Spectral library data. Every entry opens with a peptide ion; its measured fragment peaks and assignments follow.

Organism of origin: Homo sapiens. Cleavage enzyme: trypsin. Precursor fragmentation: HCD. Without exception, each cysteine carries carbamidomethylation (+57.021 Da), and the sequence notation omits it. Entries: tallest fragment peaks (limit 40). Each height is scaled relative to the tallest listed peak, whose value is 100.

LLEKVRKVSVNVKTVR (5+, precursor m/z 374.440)
```
[129.1024 49]
[159.1129 9]
[170.1175 30]
[175.1189 20] "y1"
[188.1281 8]
[199.1806 19] "a2"
[215.1393 26]
[240.1352 9]
[243.1348 10]
[274.1877 10] "y2"
[287.0069 13]
[288.0067 14]
[356.0709 29]
[358.0681 50]
[358.7243 14] "y6^2+"
[359.0664 10]
[361.7378 7]
[402.5039 11]
[406.7560 32]
[407.0058 48]
[411.5097 10]
[430.5264 8]
[430.7751 12]
[435.0285 11]
[435.2768 9]
[439.5291 80]
[439.7800 100]
[451.7742 12] "y8^2+"
[462.2972 23] "y12^3+"
[499.3240 23]
[503.3332 34] "y4"
[504.9951 75] "y13^3+"
[505.3289 83] "y13^3+ isotope"
[536.3328 7]
[542.0048 15]
[542.3346 24]
[548.0097 72] "y14^3+"
[548.3436 81] "y14^3+ isotope"
[602.4019 13] "y5"
[716.4359 16] "y6"
```
Reliability: good

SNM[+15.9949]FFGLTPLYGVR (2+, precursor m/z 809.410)
```
[101.0713 7]
[110.0713 7]
[116.0710 7]
[120.0811 65] "imm F"
[129.1021 27]
[136.0757 28] "imm Y"
[138.0551 22]
[147.1131 8]
[154.6997 7]
[175.1185 41] "y1"
[202.0826 44] "b2"
[211.1437 9] "int. PL"
[215.1377 8] "int. LT"
[219.0805 11]
[221.1286 41]
[244.1298 8]
[244.1661 14]
[267.1152 26]
[285.1192 21] "b3-CH4SO"
[331.2083 8] "y3"
[332.0887 8] "b3-NH3"
[349.1188 42] "b3"
[387.1679 12]
[410.1318 8]
[451.1620 22]
[493.2401 7]
[496.1859 9] "b4"
[572.7656 7]
[590.2574 7]
[687.3770 12] "y6-NH3"
[704.4094 75] "y6"
[805.4566 28] "y7"
[900.4446 9]
[918.5427 8] "y8"
[919.5472 9] "y8 isotope"
[975.5632 100] "y9"
[1122.6204 49] "y10"
[1269.6946 10] "y11"
[1270.7004 11] "y11 isotope"
[1504.9233 9]
```
Reliability: firm

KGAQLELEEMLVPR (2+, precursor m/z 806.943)
```
[129.1031 44]
[175.1204 18] "y1"
[195.1141 9]
[212.1402 8]
[239.1515 8] "b3-H2O"
[255.1457 22] "y2-NH3"
[257.1255 12] "int. GAQ"
[257.1627 10] "b3"
[272.1726 99] "y2"
[274.1886 8]
[323.1731 23]
[327.2047 8]
[368.1937 36] "b4-NH3"
[371.2409 36] "y3"
[470.3118 21] "a5"
[481.2823 18] "b5-NH3"
[484.3269 14] "y4"
[498.3069 27] "b5"
[609.3386 8] "b6-H2O"
[610.3232 11] "b6-NH3"
[615.3682 40] "y5"
[627.3491 27] "b6"
[740.4370 17] "b7"
[744.4101 46] "y6"
[797.9376 22] "parent-H2O^2+"
[798.4338 49] "parent-NH3^2+"
[869.4723 10] "b8"
[873.4529 50] "y7"
[986.5376 77] "y8"
[998.5151 17] "b9"
[1097.5720 13] "y9-H2O"
[1115.5815 100] "y9"
[1129.5573 13] "b10"
[1228.6655 76] "y10"
[1242.6469 20] "b11"
[1339.7048 13] "y11-NH3"
[1341.7166 34] "b12"
[1356.7334 24] "y11"
[1427.7539 14] "y12"
[1484.7891 59] "y13"
```
Reliability: firm